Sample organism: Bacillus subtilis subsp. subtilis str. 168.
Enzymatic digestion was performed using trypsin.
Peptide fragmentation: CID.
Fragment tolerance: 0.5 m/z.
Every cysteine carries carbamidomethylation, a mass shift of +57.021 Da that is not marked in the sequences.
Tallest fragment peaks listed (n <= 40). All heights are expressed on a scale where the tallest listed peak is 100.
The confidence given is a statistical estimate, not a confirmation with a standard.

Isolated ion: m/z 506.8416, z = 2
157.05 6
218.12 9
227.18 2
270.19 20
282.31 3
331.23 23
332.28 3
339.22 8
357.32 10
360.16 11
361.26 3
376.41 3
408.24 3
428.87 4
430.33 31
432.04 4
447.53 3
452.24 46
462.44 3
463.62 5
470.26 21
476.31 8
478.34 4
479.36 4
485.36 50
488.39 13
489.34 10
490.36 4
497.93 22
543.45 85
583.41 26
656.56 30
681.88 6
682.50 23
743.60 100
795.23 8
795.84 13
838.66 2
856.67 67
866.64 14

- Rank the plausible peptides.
  [Carbamyl]-IISIIVLAK 90%

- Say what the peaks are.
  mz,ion
218.12,y2
331.23,y3
430.33,y4
543.45,y5
656.56,y6
743.60,y7
856.67,y8
428.87,y8²⁺
157.05,b1
270.19,b2
357.32,b3
470.26,b4
583.41,b5
682.50,b6
866.64,b8
339.22,b3-H2O
452.24,b4-H2O
497.93,parent-H2O²⁺